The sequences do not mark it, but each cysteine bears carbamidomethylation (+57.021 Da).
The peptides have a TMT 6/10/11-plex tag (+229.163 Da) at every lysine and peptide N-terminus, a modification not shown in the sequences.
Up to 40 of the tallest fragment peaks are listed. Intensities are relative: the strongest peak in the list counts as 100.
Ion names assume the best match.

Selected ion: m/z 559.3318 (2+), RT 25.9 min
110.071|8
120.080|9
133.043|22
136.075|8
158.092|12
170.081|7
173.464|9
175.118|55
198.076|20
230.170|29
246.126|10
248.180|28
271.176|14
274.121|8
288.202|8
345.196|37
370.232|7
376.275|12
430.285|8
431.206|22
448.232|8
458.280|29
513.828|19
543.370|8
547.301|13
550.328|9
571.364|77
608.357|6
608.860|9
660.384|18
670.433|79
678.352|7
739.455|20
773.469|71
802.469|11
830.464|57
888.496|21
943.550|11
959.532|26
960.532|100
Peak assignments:
* 133.043 = imm. C(cam)
* 158.092 = y(1)-NH3
* 175.118 = y(1)
* 230.170 = intact tag
* 246.126 = internal CL-CO
* 271.176 = y(2)-NH3
* 274.121 = internal CL
* 288.202 = y(2)
* 345.196 = b(1)
* 430.285 = a(2)
* 431.206 = y(3)-NH3
* 448.232 = y(3)
* 458.280 = b(2)
* 543.370 = a(3)
* 547.301 = y(4)
* 550.328 = precursor-H2O++
* 571.364 = b(3)
* 660.384 = y(5)
* 670.433 = b(4)
* 773.469 = y(6)
* 802.469 = a(5)
* 830.464 = b(5)
* 943.550 = b(6)
Best hit: DLLVCLR, 99%
Modified residues: only the fixed ones; Chemical formula: C46[13C]4H89N12[15N]O13S; Bonds covered: 6 of 6; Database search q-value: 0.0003; Protein's organism: Chaetomium thermophilum; Residues whose order the peaks leave open: none

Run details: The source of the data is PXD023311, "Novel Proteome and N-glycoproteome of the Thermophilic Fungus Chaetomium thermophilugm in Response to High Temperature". The sample under study is from Thermochaetoides thermophila. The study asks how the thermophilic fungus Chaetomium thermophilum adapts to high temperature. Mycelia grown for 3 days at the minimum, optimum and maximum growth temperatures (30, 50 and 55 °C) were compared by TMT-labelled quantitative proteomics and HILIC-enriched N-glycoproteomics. The proteins were cleaved with trypsin. Precursors were fragmented using HCD; instrument: Q Exactive Plus.